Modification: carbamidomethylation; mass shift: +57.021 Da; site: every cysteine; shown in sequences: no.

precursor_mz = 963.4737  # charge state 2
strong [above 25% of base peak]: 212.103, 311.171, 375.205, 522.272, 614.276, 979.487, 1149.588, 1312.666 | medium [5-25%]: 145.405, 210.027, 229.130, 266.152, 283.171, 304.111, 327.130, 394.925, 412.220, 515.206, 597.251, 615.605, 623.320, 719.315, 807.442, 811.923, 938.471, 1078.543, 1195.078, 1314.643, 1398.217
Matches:
1. TSDPNVYAVGDIATFPMK (prob. 99%)
Mods: none | Precursor error: +4.6 ppm | Matched intensity: 77% | Cleavages seen: 10 of 17 | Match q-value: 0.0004 | Observed mass: 1924.933 Da | Residues the ladder does not order: T1-D3, P4-N5, G10-D11, I12-A13, P16-K18
Annotation: 212.10: internal PN, 1312.67: y_12, 311.17: internal PNV, 375.21: y_3, 1149.59: y_11, 979.49: y_9, 614.28: b_6, 522.27: y_4, 1078.54: y_10, 811.92: y_15^2+, 623.32: y_5, 807.44: y_7, 515.21: b_5, 597.25: b_6-NH3, 327.13: internal DPN, 304.11: b_3

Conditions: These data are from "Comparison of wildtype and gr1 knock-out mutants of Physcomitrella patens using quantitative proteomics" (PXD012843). The sample derives from Physcomitrium patens. The study asks how loss of the plastid/mitochondrial glutathione reductase GR1 affects the moss proteome and redox balance. Wild-type background (redox sensor line) and gr1 knockout protonema were metabolically labelled with 15N and mixed, under low light or after 1 h of high light, with one label swap per light condition. Recorded for this sample: material: protonema; treatment: low light; mixed genotypes: wild type background (plastid roGFP2 sensor line) and gr1 knockout. Protease used: trypsin. Acquired on Q Exactive with HCD.